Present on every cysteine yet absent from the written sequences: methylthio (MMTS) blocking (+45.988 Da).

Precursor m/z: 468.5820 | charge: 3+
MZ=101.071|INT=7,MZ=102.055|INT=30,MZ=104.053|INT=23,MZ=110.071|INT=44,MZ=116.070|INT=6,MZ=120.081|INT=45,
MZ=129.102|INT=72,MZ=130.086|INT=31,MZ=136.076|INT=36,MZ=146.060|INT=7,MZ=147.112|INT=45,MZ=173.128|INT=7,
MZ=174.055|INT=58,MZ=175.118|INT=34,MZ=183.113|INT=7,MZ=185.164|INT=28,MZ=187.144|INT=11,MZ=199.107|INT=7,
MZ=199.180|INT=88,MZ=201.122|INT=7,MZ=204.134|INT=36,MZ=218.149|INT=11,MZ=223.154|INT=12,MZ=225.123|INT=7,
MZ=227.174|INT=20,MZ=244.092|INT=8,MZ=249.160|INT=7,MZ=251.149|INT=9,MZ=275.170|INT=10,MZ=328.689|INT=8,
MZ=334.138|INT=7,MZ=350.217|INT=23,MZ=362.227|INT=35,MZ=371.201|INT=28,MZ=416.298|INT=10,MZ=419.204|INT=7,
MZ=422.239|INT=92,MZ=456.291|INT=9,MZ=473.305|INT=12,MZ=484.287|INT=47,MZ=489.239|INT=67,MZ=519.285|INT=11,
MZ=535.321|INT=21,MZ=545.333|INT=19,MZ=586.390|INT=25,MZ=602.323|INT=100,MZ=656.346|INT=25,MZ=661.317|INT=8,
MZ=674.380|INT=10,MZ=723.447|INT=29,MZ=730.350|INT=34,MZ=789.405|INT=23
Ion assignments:
y1-H2O 129.102
b4 484.287
y1 147.112
b2-NH3++ 120.081
b6 730.350
y1-NH3 130.086
imm E 102.055
b3 371.201
imm M 104.053
y6 789.405
y4 545.333
y3 416.298
y5 674.380
a4 456.291
y5-H2O++ 328.689
Candidates:
  VRDLMDEELRK - near certain
PTMs: none; Molecular formula: C58H102N18O20S; Theoretical neutral mass: 1402.7238 Da; Backbone bonds with an ion: 7 of 10; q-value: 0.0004; Protein match: Exosome complex component SKI6 (SKI6, P46948); Species: Saccharomyces cerevisiae; Precursor neutral mass: 1402.724 Da; Residues the ladder does not order: V1-D3, L9-R10

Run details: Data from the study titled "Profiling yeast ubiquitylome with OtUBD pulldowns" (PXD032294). The material is from Saccharomyces cerevisiae. Experimental condition: material: whole cell lysate, affinity pulldown eluate; medium: YPD; time: mid-exponential phase. The digesting enzyme was trypsin. Measurements were performed with Q Exactive as the instrument.